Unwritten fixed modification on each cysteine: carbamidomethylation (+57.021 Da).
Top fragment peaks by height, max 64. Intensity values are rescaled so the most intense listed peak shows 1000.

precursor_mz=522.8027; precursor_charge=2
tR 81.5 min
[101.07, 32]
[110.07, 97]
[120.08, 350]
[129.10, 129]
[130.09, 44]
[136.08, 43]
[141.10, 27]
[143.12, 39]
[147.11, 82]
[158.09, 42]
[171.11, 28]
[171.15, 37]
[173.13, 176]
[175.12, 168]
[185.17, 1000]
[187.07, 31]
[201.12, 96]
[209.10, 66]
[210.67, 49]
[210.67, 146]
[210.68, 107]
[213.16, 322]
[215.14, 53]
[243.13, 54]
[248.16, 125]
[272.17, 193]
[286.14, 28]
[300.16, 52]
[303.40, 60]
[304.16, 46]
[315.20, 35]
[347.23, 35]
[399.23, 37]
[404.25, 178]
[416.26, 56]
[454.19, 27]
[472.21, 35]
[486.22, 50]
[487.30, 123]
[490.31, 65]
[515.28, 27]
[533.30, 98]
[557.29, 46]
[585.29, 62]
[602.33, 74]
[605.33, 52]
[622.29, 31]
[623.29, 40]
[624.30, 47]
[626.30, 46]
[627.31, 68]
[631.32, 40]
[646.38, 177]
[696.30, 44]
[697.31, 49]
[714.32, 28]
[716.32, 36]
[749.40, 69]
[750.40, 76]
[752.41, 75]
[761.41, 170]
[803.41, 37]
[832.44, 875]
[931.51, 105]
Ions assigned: y1 (147.11); y2 (248.16); y3 (347.23); y4 (404.25); y5 (533.30); y6 (646.38); y7 (761.41); y8 (832.44); y9 (931.51); b2 (213.16); b4 (399.23); y1-H2O (129.10); y1-NH3 (130.09); y5-H2O (515.28); a2 (185.17); int(VA-CO) (143.12); int(VA) (171.11); int(VT-CO) (173.13); int(AD) (187.07); int(VT) (201.12); int(IE-CO) (215.14); int(IE) (243.13); int(VAD) (286.14); int(ADI) (300.16)
Ranking:
* LVADIEGVTK (confident)
Precursor error: +4.4 ppm
Bond coverage: 9 of 9
Taxon: Drosophila melanogaster

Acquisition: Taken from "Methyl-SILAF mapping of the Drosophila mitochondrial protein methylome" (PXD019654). The sample was prepared from Drosophila melanogaster. Proteins were cut into peptides with trypsin. Fragmentation by HCD.